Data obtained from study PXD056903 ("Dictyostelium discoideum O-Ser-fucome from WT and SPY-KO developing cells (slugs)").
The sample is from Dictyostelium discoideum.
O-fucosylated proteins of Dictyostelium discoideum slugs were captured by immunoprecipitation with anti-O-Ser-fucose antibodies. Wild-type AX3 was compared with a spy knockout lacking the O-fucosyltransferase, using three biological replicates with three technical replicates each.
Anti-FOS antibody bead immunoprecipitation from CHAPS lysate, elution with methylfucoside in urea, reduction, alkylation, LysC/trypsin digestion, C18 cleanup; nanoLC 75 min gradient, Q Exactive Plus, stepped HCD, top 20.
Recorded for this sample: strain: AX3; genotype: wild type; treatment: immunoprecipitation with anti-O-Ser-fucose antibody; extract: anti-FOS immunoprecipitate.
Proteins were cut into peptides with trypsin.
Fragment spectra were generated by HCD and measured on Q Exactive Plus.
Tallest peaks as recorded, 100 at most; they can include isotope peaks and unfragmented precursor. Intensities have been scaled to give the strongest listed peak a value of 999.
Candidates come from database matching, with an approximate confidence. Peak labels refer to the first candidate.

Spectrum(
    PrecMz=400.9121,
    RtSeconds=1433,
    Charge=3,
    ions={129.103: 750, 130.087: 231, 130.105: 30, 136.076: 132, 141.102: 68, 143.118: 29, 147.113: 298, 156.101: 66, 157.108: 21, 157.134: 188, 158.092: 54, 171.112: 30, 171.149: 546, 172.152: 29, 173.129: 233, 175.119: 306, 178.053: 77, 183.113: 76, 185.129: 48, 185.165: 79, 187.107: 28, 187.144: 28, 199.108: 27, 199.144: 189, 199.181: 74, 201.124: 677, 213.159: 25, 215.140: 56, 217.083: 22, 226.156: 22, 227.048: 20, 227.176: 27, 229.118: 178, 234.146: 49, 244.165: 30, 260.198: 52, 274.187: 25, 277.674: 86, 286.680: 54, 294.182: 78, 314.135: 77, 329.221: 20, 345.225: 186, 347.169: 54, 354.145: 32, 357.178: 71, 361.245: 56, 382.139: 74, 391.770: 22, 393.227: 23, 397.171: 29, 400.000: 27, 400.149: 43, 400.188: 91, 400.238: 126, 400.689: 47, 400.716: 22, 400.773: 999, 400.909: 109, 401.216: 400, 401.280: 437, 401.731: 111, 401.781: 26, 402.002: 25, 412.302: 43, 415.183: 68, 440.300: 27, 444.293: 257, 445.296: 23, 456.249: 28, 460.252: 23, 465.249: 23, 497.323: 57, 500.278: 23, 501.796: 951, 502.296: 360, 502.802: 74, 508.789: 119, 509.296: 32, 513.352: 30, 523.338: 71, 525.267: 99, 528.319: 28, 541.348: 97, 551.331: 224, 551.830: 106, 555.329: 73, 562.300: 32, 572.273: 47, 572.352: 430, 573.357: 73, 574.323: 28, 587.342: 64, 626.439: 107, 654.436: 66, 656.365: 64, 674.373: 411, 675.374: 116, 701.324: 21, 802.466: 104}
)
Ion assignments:
m/z 129.103: y1-H2O
m/z 130.087: y1-NH3
m/z 130.105: y1-H2O isotope
m/z 147.113: y1
m/z 171.149: a2
m/z 172.152: a2 isotope
m/z 199.144: b2
m/z 260.198: y2
m/z 314.135: int. PTD
m/z 329.221: int. SIK
m/z 361.245: y3
m/z 393.227: y7-NH3++
m/z 400.909: precursor+++
m/z 415.183: int. PTDT
m/z 501.796: y9++
m/z 502.296: y9++ isotope
m/z 502.802: y9++ 2nd isotope
m/z 551.331: y10++
m/z 551.830: y10++ isotope
m/z 656.365: y6-H2O
m/z 674.373: y6
m/z 675.374: y6 isotope
m/z 802.466: y7
Likeliest peptide: VVSIKPTDTLK - 99%
Modifications: none
Formula: C54H97N13O17
Calculated mass: 1199.7125 Da
Precursor mass error: +1.6 ppm
Matched intensity: 39%
Backbone bonds with an ion: 7 of 10
Protein match: CBS domain-containing protein (DDB_G0279363, Q54WW1)
Protein positions: 29-39
Neutral mass: 1199.714 Da
Residues the ladder does not order: S3-I4, P6-D8